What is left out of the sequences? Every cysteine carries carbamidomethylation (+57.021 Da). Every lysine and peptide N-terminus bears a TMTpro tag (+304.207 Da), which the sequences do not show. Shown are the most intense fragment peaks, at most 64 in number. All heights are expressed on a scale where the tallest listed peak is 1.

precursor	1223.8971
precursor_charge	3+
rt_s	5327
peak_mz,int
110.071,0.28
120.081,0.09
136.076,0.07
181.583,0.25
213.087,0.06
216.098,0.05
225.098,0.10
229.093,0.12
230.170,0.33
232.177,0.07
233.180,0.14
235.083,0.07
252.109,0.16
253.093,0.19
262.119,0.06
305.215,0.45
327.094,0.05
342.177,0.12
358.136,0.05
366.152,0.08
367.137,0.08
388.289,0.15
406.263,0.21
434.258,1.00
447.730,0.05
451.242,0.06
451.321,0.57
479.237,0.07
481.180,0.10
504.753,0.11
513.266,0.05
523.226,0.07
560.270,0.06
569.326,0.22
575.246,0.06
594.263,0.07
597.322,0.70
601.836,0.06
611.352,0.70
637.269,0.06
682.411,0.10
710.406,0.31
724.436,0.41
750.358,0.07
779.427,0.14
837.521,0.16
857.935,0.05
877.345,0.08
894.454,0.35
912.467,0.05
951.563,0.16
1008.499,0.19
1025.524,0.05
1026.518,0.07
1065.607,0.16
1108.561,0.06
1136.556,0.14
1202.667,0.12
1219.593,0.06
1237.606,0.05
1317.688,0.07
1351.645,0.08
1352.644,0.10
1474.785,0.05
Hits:
* EYIS[Phospho]DNQTNFNNDQEGVDHNNLLCK, medium, 75%
* EYISDNQT[Phospho]NFNNDQEGVDHNNLLCK, very low, 25%
Source protein: WW domain-containing protein (PF3D7_1111200, Q8IIQ0); Position in protein: 26-50; Neutral mass: 3668.669 Da
Marked peaks, taking the likeliest candidate:
- 110.071: immonium H
- 120.081: immonium F
- 136.076: immonium Y
- 216.098: internal TN
- 225.098: internal DH-CO
- 229.093: internal NN
- 252.109: internal HN
- 253.093: internal DH
- 262.119: internal NF
- 305.215: whole tag
- 342.177: internal NNL
- 358.136: internal DNQ
- 366.152: internal HNN
- 367.137: internal DHN
- 406.263: a1
- 434.258: b1
- 451.321: y1
- 479.237: internal HNNL
- 481.180: internal DHNN
- 569.326: a2
- 597.322: b2
- 601.836: y7^2
- 611.352: y2
- 682.411: a3
- 710.406: b3
- 724.436: y3
- 779.427: b4-H3PO4
- 837.521: y4
- 894.454: b5-H3PO4
- 951.563: y5
- 1008.499: b6-H3PO4
- 1065.607: y6
- 1136.556: b7-H3PO4
- 1202.667: y7
- 1237.606: b8-H3PO4
- 1317.688: y8
- 1351.645: b9-H3PO4
- 1352.644: b9-H3PO4 isotope

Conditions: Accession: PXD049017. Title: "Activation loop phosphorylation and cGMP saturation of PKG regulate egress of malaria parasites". The sample under study is from Plasmodium falciparum 3D7. The study examines how stimulation loop phosphorylation (T695) and cGMP binding regulate the Plasmodium falciparum cGMP-dependent protein kinase PKG during egress. Schizonts from a PKG-GFP control line and rapamycin-treated T695A and T695E mutant lines were synchronised with compound 2, released for 15 minutes, and profiled by TMTpro 18-plex phosphoproteomics. All conditions are mixed in each run. Saponin-lysed schizonts, urea extraction, LysC/trypsin digestion, TMTpro 18-plex labelling, SMOAC (TiO2 and Fe-NTA) phosphopeptide enrichment, high-pH reversed-phase fractionation; nanoLC on 50 cm EASY-Spray column, Orbitrap DDA with HCD MS2 and SPS MS3. Recorded for this sample: strain: 3D7; material: schizonts; treatment: compound 2 for 2 h then washout for 15 min; extract: phosphopeptides (SMOAC TiO2 and Fe-NTA), high pH reversed-phase fraction; tmt mix: PKG-GFP control, pkg T695A and pkg T695E lines (rapamycin treated), 3 biological x 2 technical replicates; fraction: 4. Cleaved with trypsin. The instrument was Orbitrap Eclipse, and the fragmentation method was HCD.